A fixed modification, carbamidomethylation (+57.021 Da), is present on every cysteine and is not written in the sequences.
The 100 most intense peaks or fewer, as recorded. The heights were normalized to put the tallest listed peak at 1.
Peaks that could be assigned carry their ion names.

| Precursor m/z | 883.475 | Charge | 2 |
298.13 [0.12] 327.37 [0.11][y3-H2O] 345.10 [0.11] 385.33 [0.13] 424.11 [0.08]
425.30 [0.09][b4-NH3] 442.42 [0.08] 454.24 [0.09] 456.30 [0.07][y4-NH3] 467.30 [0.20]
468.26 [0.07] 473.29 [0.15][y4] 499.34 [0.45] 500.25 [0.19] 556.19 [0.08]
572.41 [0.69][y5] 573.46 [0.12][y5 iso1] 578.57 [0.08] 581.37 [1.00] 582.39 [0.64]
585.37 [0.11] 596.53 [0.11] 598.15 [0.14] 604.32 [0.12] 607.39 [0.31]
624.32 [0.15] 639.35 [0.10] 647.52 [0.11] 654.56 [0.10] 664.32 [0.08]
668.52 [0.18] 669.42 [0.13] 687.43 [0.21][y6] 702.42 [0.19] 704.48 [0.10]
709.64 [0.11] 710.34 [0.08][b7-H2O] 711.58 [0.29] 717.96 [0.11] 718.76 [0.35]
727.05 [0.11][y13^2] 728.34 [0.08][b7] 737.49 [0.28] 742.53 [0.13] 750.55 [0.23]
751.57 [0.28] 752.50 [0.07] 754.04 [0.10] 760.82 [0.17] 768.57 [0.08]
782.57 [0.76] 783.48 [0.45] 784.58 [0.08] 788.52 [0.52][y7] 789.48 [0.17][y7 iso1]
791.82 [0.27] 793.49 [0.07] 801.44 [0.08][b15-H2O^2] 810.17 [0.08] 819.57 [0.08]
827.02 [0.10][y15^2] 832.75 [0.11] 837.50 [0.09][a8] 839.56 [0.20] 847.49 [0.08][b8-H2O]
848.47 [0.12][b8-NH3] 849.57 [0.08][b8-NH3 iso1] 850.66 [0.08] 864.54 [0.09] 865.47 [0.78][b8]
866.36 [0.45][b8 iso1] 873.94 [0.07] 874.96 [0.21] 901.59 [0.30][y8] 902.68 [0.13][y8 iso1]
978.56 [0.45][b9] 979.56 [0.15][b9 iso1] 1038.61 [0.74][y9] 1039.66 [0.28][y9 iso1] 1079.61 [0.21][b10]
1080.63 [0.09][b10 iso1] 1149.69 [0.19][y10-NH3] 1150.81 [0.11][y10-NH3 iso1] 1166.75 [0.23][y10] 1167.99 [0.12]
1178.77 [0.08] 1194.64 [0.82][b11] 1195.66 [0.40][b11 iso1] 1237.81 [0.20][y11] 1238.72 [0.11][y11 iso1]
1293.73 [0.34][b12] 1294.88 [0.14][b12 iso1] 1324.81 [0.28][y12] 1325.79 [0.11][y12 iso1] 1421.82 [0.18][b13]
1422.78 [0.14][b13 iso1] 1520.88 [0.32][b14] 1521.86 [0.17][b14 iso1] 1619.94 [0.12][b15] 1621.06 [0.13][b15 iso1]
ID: IAEQSAQHLTDVQVVK (confidence 0.99)
PTMs: none | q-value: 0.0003 | From protein: 5'-methylthioadenosine/S-adenosylhomocysteine nucleosidase (mtnN, A0A7V9Z3W8) | Protein positions: 128-143 | Protein's organism: Thermaerobacillus caldiproteolyticus | Residues the ladder does not order: A2-E3

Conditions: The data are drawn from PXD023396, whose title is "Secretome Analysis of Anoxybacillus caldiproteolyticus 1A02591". Species: Thermaerobacillus caldiproteolyticus. Recorded for this sample: strain: 1A02591; material: culture supernatant (secretome); medium: casein medium (0.3% casein, 0.2% yeast extract, artificial seawater, pH 7.5); time: 12 h growth at 55°C; extract: TCA/acetone precipitated proteins, trypsin digest; genome: JAEILW000000000. Digest: trypsin. Instrument and fragmentation method: LTQ Orbitrap Elite, CID. MS2 resolution: low (0.5 m/z tolerance).